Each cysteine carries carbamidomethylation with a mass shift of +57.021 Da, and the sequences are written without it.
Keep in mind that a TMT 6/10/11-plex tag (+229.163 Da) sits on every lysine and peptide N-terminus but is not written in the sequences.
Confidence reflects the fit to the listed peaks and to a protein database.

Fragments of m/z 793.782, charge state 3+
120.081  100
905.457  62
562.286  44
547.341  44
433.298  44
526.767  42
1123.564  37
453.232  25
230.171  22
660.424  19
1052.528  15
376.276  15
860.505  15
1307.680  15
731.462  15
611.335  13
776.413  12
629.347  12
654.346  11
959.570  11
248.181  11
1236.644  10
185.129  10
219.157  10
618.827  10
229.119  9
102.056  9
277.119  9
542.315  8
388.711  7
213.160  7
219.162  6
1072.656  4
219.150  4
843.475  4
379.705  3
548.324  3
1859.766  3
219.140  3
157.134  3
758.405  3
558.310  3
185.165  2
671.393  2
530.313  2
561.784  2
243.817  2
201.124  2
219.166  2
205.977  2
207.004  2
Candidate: GPGTSFEFALAIVEALNGK
Match probability: 99%
PTMs: only the fixed ones
Molecular formula: C104[13C]8H177N23[15N]2O31
Calculated mass: 2378.3251 Da
Share of listed intensity explained: 73%
Observed mass: 2378.324 Da
Residues whose order the peaks leave open: G1-T4
Ion assignments: 102.06 -> imm. E | 120.08 -> imm. F | 157.13 -> internal AL-CO | 185.13 -> internal AL | 185.17 -> internal IV-CO | 201.12 -> internal VE-CO | 213.16 -> internal IV | 229.12 -> internal VE | 230.17 -> cleaved tag | 277.12 -> internal FE | 376.28 -> y1+ | 433.30 -> y2+ | 530.31 -> y3-NH3+ | 542.32 -> b4+ | 547.34 -> y3+ | 611.34 -> b5-H2O+ | 629.35 -> b5+ | 660.42 -> y4+ | 731.46 -> y5+ | 758.41 -> b6-H2O+ | 776.41 -> b6+ | 843.48 -> y6-NH3+ | 860.51 -> y6+ | 905.46 -> b7+ | 959.57 -> y7+ | 1052.53 -> b8+ | 1072.66 -> y8+ | 1123.56 -> b9+ | 1236.64 -> b10+ | 1307.68 -> b11+

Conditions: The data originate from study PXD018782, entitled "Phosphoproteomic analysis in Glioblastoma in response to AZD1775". In terms of species, the sample is from Homo sapiens. The protease used was trypsin. Which fragmentation method? HCD.